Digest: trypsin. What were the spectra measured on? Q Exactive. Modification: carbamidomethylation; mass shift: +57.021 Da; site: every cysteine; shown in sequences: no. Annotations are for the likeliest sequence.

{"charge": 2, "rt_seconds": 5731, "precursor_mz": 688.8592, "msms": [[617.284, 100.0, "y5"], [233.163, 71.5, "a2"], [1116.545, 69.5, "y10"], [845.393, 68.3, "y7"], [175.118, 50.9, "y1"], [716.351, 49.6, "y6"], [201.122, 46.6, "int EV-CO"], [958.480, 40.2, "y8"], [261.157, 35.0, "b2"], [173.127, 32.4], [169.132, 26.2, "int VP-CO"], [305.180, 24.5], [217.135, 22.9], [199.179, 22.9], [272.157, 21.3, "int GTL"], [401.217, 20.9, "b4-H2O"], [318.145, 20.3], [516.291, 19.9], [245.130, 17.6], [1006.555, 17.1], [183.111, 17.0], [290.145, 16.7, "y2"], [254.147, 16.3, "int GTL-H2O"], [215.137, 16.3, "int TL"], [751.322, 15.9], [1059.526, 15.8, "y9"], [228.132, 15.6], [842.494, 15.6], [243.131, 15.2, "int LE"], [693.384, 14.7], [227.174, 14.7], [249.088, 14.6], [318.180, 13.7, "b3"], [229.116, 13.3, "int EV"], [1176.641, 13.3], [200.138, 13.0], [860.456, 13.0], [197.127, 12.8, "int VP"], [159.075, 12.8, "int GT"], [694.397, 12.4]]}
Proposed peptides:
- LFGTLEVPTEDR (prob. 99%)
Mods: none | Explained intensity: 68% | Peptide ends: one end was not made by the enzyme